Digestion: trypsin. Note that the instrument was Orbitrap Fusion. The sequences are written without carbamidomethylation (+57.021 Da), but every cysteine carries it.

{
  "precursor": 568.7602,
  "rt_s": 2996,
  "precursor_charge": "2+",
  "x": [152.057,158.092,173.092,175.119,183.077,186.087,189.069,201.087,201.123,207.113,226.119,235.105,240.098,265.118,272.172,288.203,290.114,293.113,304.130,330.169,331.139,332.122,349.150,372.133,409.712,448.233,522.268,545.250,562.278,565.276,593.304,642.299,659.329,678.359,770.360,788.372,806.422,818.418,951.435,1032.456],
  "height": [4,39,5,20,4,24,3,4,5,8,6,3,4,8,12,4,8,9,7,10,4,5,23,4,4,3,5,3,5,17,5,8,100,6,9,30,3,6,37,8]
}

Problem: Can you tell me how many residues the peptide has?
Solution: 9 residues in total.

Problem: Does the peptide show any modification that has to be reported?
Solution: No.

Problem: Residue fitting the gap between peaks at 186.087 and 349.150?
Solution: The gap amounts to 163.063; the matching residue is tyrosine (Y) at residue mass 163.063.

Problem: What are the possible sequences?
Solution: NAYEPNCLR [99%]

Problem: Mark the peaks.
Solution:
175.119  y(1)
288.203  y(2)
448.233  y(3)
562.278  y(4)
659.329  y(5)
330.169  y(5)^2
788.372  y(6)
951.435  y(7)
186.087  b(2)
349.150  b(3)
545.250  y(4)-NH3
642.299  y(5)-NH3
770.360  y(6)-H2O
331.139  b(3)-H2O
332.122  b(3)-NH3
158.092  a(2)
265.118  int(YE-CO)
293.113  int(YE)
372.133  int(PNC)

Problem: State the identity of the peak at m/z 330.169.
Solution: Peak m/z 330.169 -> y(5)^2: the last 5 residues (PNCLR), charge 2+.

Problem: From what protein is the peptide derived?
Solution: Uncharacterized protein (SPO3452a, V5UZ33, Ruegeria pomeroyi), residues 140 to 148.